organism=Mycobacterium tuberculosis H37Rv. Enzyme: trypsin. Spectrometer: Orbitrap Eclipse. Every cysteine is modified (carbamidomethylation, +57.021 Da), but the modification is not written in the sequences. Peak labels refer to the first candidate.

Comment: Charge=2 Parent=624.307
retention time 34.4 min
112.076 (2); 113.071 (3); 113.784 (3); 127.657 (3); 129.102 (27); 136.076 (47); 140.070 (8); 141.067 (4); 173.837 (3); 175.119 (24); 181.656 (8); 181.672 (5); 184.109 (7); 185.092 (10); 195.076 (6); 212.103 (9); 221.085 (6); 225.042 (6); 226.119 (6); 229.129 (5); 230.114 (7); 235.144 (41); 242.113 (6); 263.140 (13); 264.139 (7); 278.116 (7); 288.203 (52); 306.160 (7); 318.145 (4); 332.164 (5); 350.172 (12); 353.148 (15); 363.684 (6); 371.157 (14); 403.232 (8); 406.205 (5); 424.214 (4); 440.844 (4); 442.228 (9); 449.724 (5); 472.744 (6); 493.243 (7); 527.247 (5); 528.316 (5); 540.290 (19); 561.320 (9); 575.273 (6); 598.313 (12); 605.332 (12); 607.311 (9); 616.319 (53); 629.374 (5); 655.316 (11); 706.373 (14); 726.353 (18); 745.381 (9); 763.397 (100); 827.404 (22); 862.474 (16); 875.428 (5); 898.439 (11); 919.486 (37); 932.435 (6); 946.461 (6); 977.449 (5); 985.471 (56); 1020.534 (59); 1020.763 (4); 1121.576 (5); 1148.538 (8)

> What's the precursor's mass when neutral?
Computed: 1246.599 Da. Method: (m/z − 1.00728) × 2.

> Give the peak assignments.
m/z 136.08: immonium Y
m/z 175.12: y1
m/z 235.14: a2
m/z 263.14: b2
m/z 288.20: y2
m/z 332.16: b3-H2O
m/z 350.17: b3
m/z 363.68: y6++
m/z 403.23: y3
m/z 449.72: y8++
m/z 493.24: y9++
m/z 540.29: y4
m/z 655.32: y5
m/z 726.35: y6
m/z 827.40: y7
m/z 898.44: y8
m/z 985.47: y9
m/z 1148.54: y10

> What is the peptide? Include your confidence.
- VYSATADHDIR [0.99]

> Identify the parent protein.
Non-homologous end joining protein Ku (mku, P9WKD9), residues 20 to 30.